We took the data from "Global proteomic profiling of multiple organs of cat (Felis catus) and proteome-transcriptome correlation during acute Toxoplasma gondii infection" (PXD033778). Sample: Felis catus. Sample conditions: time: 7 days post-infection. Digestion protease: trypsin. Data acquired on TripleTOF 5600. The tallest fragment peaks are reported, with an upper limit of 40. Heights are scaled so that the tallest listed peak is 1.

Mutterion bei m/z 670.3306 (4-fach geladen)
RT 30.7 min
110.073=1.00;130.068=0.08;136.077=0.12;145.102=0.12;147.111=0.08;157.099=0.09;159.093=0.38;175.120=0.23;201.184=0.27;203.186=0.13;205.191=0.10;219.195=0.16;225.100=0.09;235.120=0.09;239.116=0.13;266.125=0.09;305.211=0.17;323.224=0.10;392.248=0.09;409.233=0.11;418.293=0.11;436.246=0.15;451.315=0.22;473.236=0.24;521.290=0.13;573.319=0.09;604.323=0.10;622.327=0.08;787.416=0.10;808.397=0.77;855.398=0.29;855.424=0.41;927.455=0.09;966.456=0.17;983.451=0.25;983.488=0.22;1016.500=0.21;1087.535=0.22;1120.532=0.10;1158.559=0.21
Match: (+304.21)-SETADHAAAWLTHQGSFQGGFR (prob. 0.99)
Molecular formula: C111[13C]7H172N35[15N]O36
Calculated mass: 2677.2940 Da
Backbone bonds with an ion: 12 of 21
Source protein: C4a anaphylatoxin (A0ABI7YU38)
Taxon: Felis catus
Identified fragments:
- 110.073: Imm-H
- 159.093: Imm-W
- 175.120: y(1)
- 239.116: internal TH
- 266.125: internal HQ
- 305.211: cleaved tag
- 392.248: b(1)
- 473.236: b(6)²⁺
- 521.290: b(2)
- 604.323: b(3)-H2O
- 622.327: b(3)
- 808.397: b(5)
- 855.398: y(8)
- 927.455: b(6)-H2O
- 966.456: y(9)-NH3
- 983.451: y(9)
- 1016.500: b(7)
- 1087.535: b(8)
- 1120.532: y(10)
- 1158.559: b(9)